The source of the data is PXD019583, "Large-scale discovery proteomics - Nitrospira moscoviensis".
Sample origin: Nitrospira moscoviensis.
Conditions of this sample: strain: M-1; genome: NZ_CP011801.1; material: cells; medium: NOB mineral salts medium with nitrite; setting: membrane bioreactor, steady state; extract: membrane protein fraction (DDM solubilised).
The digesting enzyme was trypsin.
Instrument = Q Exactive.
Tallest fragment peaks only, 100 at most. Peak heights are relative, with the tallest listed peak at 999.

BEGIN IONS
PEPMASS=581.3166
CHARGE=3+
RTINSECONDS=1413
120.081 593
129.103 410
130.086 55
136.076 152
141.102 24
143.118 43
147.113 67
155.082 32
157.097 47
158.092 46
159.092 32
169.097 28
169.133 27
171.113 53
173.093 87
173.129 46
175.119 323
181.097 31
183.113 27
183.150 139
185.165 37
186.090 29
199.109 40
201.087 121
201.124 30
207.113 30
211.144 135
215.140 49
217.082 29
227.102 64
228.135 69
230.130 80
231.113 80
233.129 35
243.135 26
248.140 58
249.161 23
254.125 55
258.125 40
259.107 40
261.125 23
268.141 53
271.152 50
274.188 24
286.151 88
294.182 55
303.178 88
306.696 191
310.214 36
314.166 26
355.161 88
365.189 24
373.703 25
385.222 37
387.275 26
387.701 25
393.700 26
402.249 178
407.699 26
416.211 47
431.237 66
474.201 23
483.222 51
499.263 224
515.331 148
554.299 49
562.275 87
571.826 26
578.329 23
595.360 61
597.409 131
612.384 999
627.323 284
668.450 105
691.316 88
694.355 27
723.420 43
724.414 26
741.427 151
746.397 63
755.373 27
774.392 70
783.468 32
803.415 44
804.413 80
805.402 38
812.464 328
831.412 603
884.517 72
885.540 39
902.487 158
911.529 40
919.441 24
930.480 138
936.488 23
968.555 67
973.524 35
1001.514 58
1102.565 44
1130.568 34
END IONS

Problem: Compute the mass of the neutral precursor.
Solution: 1740.928 Da, where the mass equals 3 times (m/z − 1.00728).

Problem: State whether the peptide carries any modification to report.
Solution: Modifications to report: none.

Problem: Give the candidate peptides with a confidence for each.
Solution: NRIDQFGVAEPLVQR [99%]

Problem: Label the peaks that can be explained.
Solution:
immonium F	120.08
internal GV-CO	129.10
internal VA-CO	143.12
internal GV	157.10
y1-NH3+	158.09
internal VA	171.11
internal AE-CO	173.09
y1+	175.12
internal PL-CO	183.15
internal EP-CO	199.11
internal AE	201.09
internal PL	211.14
internal EP	227.10
internal VQ	228.14
b2-NH3+	254.13
b2+	271.15
y2-NH3+	286.15
y2+	303.18
y5++	306.70
internal PLV	310.21
b5++	314.17
y3-NH3+	385.22
b6++	387.70
y3+	402.25
b7-NH3++	407.70
b7++	416.21
b4+	499.26
y4+	515.33
y5-NH3+	595.36
y5+	612.38
b5+	627.32
y6-H2O+	723.42
y6+	741.43
a6+	746.40
b6+	774.39
a7+	803.42
y7+	812.46
b7+	831.41
a8+	902.49
y8+	911.53
b8+	930.48
y9+	968.56
a9+	973.52
b9+	1001.51
a10+	1102.57
b10+	1130.57

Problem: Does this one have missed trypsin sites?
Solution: The sequence shows 1: after R2.

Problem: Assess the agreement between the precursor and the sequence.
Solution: By calculation the m/z is 581.3163, which means an error of +0.5 ppm.

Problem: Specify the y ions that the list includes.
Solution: y1, y2, y3, y4, y5, y6, y7, y8 and y9.

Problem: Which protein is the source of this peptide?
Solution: Protein translocase subunit SecD (secD, A0A0K2GGE0), residues 162 to 176.